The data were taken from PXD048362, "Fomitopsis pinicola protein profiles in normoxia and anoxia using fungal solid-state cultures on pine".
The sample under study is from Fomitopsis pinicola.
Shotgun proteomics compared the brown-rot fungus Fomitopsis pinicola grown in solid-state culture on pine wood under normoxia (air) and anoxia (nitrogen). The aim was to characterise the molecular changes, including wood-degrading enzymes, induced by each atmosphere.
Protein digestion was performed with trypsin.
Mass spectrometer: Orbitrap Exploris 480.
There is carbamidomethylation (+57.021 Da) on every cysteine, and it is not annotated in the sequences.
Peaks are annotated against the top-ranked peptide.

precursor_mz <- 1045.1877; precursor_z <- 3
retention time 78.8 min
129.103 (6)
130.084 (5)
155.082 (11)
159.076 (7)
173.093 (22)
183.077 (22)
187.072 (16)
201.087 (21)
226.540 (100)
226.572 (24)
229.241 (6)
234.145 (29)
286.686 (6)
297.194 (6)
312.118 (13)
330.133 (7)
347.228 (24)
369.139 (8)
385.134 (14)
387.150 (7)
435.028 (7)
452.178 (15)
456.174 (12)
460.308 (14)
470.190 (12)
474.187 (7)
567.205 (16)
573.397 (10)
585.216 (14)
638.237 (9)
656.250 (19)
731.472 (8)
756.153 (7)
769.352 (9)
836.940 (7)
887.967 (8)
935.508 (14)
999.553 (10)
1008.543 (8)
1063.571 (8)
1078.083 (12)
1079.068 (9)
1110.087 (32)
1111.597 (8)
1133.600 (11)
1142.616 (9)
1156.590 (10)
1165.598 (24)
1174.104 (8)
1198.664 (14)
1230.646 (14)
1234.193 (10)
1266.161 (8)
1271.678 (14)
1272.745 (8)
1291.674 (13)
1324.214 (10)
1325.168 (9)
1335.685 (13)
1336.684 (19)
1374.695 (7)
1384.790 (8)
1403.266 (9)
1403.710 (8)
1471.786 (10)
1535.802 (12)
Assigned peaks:
129.10 y1-H2O
130.08 y1-NH3
159.08 internal GT
173.09 a2
183.08 b2-H2O
187.07 internal EG
201.09 b2
234.15 y2
312.12 b3-H2O
330.13 b3
347.23 y3
369.14 b4-H2O
387.15 b4
460.31 y4
470.19 b5-H2O
573.40 y5
585.22 b6-H2O
656.25 b7-H2O
731.47 y7
836.94 y18²⁺
935.51 y9
1063.57 y11
1078.08 y23-CH4SO²⁺
1110.09 y23²⁺
1165.60 y24-NH3²⁺
1174.10 y24²⁺
1230.65 y25²⁺
1266.16 y26²⁺
1335.69 y15
1336.68 y15+i
1535.80 y17
Matches: {"EAEGTDALQGFQITHSLGGGTGAGM[Oxidation]GTLLISK": 0.99}
PTMs: oxidation on M25 | Molecular formula: C133H217N37O48S | Calculated mass: 3132.5397 Da | Precursor mass error: +0.5 ppm | Cleavages seen: 17 of 31 | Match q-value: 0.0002 | Precursor neutral mass: 3132.541 Da | Residues whose order the peaks leave open: E1-A2, T5-D6, G10-T14, S16-L17, G18-T21, G22-A23, G24-M25, G26-T27, S31-K32